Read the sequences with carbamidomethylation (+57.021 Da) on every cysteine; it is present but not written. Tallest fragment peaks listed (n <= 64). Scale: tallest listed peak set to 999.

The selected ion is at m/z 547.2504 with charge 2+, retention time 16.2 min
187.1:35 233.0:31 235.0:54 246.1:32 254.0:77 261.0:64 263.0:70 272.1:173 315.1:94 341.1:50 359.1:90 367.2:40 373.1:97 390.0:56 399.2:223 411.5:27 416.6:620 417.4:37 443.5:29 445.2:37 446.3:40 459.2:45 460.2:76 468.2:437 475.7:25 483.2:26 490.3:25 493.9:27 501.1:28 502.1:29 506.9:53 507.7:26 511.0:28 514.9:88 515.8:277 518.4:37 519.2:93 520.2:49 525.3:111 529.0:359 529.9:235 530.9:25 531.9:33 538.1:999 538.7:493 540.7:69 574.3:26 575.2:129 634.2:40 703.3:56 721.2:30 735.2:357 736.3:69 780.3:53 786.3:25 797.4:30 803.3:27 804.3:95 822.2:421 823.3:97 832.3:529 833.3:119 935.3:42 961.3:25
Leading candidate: GTLSCDSTPR
Chance of being right: 0.99
Formula: C42H72N14O18S
Theoretical neutral mass: 1092.4870 Da
Mass error: -0.7 ppm
Explained intensity: 43%
Bond coverage: 6 of 9
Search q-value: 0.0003
Precursor neutral mass: 1092.486 Da
Residues the ladder does not order: G1-T2, T8-R10
Ions assigned:
187.1 35 n/a
233.0 31 n/a
235.0 54 n/a
246.1 32 n/a
254.0 77 n/a
261.0 64 n/a
263.0 70 n/a
272.1 173 y2 or b3
315.1 94 n/a
341.1 50 b4-H2O
359.1 90 b4
367.2 40 n/a
373.1 97 y3
390.0 56 n/a
399.2 223 n/a
411.5 27 n/a
416.6 620 n/a
417.4 37 n/a
443.5 29 n/a
445.2 37 n/a
446.3 40 n/a
459.2 45 n/a
460.2 76 y4
468.2 437 y8^2
475.7 25 n/a
483.2 26 n/a
490.3 25 n/a
493.9 27 n/a
501.1 28 b5-H2O
502.1 29 n/a
506.9 53 n/a
507.7 26 n/a
511.0 28 n/a
514.9 88 n/a
515.8 277 n/a
518.4 37 n/a
519.2 93 b5
520.2 49 n/a
525.3 111 n/a
529.0 359 n/a
529.9 235 n/a
530.9 25 n/a
531.9 33 n/a
538.1 999 precursor-H2O^2
538.7 493 n/a
540.7 69 n/a
574.3 26 n/a
575.2 129 y5
634.2 40 b6
703.3 56 b7-H2O
721.2 30 b7
735.2 357 y6
736.3 69 y6 iso1
780.3 53 n/a
786.3 25 n/a
797.4 30 n/a
803.3 27 n/a
804.3 95 b8-H2O or y7-H2O
822.2 421 y7
823.3 97 y7 iso1
832.3 529 n/a
833.3 119 n/a
935.3 42 y8
961.3 25 n/a

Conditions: How were the spectra acquired? On Orbitrap Fusion ETD, using CID. Fragment m/z values are accurate only to about 0.5. Sample: chemically synthesised peptides.